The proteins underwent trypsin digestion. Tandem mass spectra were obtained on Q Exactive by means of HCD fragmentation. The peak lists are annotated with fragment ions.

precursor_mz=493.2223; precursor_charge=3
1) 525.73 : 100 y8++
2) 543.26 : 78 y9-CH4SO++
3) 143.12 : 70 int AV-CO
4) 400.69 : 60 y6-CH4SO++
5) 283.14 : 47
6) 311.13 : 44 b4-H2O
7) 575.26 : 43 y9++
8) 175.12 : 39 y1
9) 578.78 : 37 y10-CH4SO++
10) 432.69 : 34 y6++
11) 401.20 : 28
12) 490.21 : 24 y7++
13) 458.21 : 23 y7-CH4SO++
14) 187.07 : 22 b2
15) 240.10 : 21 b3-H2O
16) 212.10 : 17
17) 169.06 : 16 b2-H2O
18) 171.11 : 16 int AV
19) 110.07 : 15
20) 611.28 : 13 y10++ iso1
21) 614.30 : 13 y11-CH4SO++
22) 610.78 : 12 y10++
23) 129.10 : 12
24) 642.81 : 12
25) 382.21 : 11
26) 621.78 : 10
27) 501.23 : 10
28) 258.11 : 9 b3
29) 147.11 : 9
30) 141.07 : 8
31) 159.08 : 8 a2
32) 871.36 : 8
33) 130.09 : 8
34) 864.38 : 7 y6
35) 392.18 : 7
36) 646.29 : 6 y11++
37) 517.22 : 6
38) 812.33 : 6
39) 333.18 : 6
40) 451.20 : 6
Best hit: EGAAVADC(cam)M(ox)RPER
ID confidence: 0.99
Modifications: carbamidomethylation on C8 and oxidation on M9 | Formula: C57H96N20O22S2 | Calculated monoisotopic mass: 1476.6449 Da | Precursor error: +0.1 ppm | Bond coverage: 7 of 12 | Measured neutral mass: 1476.645 Da | Stretches of unproven order: E1-G2, C8-E12